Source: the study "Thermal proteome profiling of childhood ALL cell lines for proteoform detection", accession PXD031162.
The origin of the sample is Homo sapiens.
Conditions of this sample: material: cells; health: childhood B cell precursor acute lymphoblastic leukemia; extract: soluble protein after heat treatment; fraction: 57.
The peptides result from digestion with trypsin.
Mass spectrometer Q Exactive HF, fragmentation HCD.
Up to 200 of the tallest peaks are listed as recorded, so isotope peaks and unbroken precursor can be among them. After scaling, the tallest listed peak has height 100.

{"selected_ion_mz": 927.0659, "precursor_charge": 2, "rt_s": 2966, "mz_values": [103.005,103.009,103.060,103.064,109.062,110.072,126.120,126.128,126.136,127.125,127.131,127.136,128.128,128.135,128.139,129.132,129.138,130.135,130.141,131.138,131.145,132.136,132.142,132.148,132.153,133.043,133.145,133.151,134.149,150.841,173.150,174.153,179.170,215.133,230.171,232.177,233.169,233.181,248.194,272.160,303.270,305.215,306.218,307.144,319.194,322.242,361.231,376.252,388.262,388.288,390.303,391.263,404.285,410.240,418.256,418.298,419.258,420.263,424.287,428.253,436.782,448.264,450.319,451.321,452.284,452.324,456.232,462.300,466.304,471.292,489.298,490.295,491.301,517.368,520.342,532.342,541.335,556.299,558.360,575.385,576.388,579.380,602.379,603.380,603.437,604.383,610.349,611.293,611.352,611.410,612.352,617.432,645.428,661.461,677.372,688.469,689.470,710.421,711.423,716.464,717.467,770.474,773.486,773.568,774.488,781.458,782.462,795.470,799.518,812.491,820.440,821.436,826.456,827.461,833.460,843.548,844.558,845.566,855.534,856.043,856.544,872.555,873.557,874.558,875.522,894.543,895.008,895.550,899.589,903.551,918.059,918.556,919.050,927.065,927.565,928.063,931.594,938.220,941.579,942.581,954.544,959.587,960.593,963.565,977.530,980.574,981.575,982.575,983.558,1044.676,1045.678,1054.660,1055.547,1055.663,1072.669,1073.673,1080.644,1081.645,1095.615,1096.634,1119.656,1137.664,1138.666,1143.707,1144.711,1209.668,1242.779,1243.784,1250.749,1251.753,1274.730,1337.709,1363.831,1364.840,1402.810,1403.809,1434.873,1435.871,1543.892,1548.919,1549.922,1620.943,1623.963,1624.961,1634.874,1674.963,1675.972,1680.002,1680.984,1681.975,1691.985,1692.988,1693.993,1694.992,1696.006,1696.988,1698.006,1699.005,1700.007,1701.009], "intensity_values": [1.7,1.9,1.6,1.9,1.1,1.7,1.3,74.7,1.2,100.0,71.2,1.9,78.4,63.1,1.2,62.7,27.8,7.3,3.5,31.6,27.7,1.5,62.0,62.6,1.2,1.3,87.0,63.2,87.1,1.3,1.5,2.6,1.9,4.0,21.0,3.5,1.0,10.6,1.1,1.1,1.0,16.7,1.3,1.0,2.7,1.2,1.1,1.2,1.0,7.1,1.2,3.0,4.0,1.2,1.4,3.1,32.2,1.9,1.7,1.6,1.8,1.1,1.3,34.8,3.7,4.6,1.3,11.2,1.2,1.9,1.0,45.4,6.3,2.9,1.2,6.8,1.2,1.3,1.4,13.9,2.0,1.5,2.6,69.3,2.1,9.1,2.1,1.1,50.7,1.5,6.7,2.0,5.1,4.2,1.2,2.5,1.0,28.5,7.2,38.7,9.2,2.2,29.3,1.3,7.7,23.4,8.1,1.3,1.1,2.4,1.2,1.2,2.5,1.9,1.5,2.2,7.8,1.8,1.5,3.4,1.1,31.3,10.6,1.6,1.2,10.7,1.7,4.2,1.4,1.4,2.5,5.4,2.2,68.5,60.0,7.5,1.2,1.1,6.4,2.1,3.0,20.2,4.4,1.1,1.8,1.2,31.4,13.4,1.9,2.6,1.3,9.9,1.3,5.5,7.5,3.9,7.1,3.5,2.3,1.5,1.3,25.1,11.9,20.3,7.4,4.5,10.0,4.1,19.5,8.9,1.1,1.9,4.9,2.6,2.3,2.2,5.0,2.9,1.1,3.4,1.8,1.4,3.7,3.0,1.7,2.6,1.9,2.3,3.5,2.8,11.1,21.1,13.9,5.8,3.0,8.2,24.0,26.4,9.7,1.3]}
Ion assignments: 126.120: reporter ion, 126.128: reporter ion, 126.136: reporter ion, 127.125: reporter ion, 127.131: reporter ion, 127.136: reporter ion, 128.128: reporter ion, 128.135: reporter ion, 128.139: reporter ion, 129.132: reporter ion, 129.138: reporter ion, 130.135: reporter ion, 130.141: reporter ion, 131.138: reporter ion, 131.145: reporter ion, 132.136: reporter ion, 132.142: reporter ion, 132.148: reporter ion, 132.153: reporter ion, 133.043: C(cam) immonium, 133.145: reporter ion, 133.151: reporter ion, 134.149: reporter ion, 272.160: internal SLA, 305.215: intact tag, 306.218: intact tag 13C, 391.263: a1, 419.258: b1, 420.263: b1 13C, 451.321: y1, 452.324: y1 13C, 462.300: a2, 490.295: b2, 491.301: b2 13C, 575.385: a3, 576.388: a3 13C, 603.380: b3, 604.383: b3 13C, 611.352: y2, 612.352: y2 13C, 688.469: a4, 689.470: a4 13C, 710.421: y3, 711.423: y3 13C, 716.464: b4, 717.467: b4 13C, 773.486: b5, 774.488: b5 13C, 781.458: y4, 782.462: y4 13C, 844.558: a6, 845.566: a6 13C, 855.534: b6-NH3, 856.544: b6-NH3 13C, 872.555: b6, 873.557: b6 13C, 874.558: b6 13C2, 894.543: y5, 895.550: y5 13C, 918.059: precursor-H2O^2+, 918.556: precursor-NH3^2+, 919.050: precursor-NH3^2+ 13C, 927.065: precursor^2+, 927.565: precursor^2+ 13C, 928.063: precursor^2+ 13C2, 931.594: a7, 941.579: b7-H2O, 942.581: b7-H2O 13C, 959.587: b7, 960.593: b7 13C, 963.565: y6-H2O, 981.575: y6, 982.575: y6 13C, 1044.676: a8, 1045.678: a8 13C, 1054.660: b8-H2O, 1055.663: b8-H2O 13C, 1072.669: b8, 1073.673: b8 13C, 1080.644: y7, 1081.645: y7 13C, 1119.656: y8-H2O, 1137.664: y8, 1138.666: y8 13C, 1143.707: b9, 1144.711: b9 13C, 1242.779: b10, 1243.784: b10 13C, 1250.749: y9, 1251.753: y9 13C, 1363.831: y10, 1364.840: y10 13C, 1402.810: b11, 1403.809: b11 13C, 1434.873: y11, 1435.871: y11 13C
Best candidate: [TMTpro]-NAILGVSLAVC[Carbamidomethyl]K[TMTpro] (99%)
Calculated monoisotopic mass: 1852.1101 Da; Mass error: +3.8 ppm; Intensity explained: 84%; Bonds covered: 11 of 11; Observed mass: 1852.117 Da